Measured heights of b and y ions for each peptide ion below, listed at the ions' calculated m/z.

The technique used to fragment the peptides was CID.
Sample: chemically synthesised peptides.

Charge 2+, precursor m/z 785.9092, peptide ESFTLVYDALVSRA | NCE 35
246.16	4	y2
333.19	10	y3
432.26	18	y4
465.20	2	b4
545.34	6	y5
553.81	4	y10++
578.28	6	b5
616.38	6	y6
677.35	14	b6
677.87	10	y12++
721.39	6	y13++
731.40	20	y7
741.39	100	b13++
840.41	6	b7
894.47	29	y8
955.44	4	b8
993.54	20	y9
1026.48	6	b9
1106.62	4	y10
1139.56	10	b10
1207.67	2	y11
1238.63	18	b11
1325.66	8	b12

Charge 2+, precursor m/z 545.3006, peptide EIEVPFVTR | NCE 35
243.13	2	b2
276.17	4	y2
310.18	1	y5++
372.18	3	b3
375.24	1	y3
471.24	6	b4
522.30	1	y4
619.36	100	y5
718.42	4	y6
847.47	9	y7

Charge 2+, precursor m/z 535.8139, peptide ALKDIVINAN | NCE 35
185.13	2	b2
204.10	9	y2
313.22	2	b3
318.14	47	y3
377.25	1	b7++
428.25	4	b4
431.22	52	y4
434.27	5	b8++
443.75	2	y8++
469.79	17	b9++
500.30	5	y9++
530.29	13	y5
541.33	7	b5
640.40	61	b6
643.38	2	y6
753.49	100	b7
758.40	6	y7
867.53	21	b8
886.50	9	y8
938.57	25	b9

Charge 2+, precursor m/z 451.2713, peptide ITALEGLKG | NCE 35
187.62	19	y4++
204.13	6	y2
215.14	30	b2
286.18	4	b3
317.22	1	y3
344.21	2	y7++
374.24	14	y4
394.73	4	y8++
399.26	7	b4
413.76	17	b8++
503.28	18	y5
528.30	8	b5
585.32	4	b6
616.37	17	y6
687.40	100	y7
698.41	23	b7
788.45	23	y8

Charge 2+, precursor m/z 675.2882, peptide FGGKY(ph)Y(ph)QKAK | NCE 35
205.10	1	b2
218.15	8	y2
346.24	5	y3
390.21	9	b4
438.64	1	b6++
474.30	3	y4
502.67	2	b7++
544.73	26	y7++
566.72	95	b8++
573.24	76	y8++
601.75	37	y9++
602.24	100	b9++
633.24	11	b5
717.33	15	y5
876.27	12	b6
960.36	54	y6
1004.33	31	b7
1088.46	2	y7
1132.43	43	b8
1145.48	2	y8
1203.46	15	b9

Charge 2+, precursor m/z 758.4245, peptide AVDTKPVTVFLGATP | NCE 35
345.18	1	y4
387.19	1	b4
458.26	1	y5
515.28	5	b5
529.80	2	b10++
586.34	3	b11++
605.33	5	y6
614.85	6	b12++
615.86	4	y12++
650.37	13	b13++
700.89	100	b14++
711.40	2	b7
812.45	1	b8
911.52	9	b9
1001.57	3	y10
1058.59	4	b10
1171.67	6	b11
1228.69	1	b12
1299.73	9	b13
1400.78	3	b14

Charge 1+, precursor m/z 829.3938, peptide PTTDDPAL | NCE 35
300.19	7	y3
415.22	14	y4
530.25	100	y5
627.26	3	b6
631.29	4	y6
698.30	22	b7
732.34	2	y7

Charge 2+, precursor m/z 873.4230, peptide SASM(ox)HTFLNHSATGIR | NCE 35
446.27	6	y4
484.77	3	y9++
517.31	4	y5
530.20	3	b5
604.34	10	y6
608.83	3	y11++
631.25	7	b6
677.35	8	y12++
701.31	7	b13++
741.40	14	y7
750.87	10	y13++
786.37	3	b15++
794.39	11	y14++
829.91	7	y15++
855.44	100	y8
891.40	3	b8
968.53	10	y9
1005.45	3	b9
1115.60	15	y10
1142.50	4	b10
1216.64	7	y11
1353.70	4	y12
1571.73	3	b15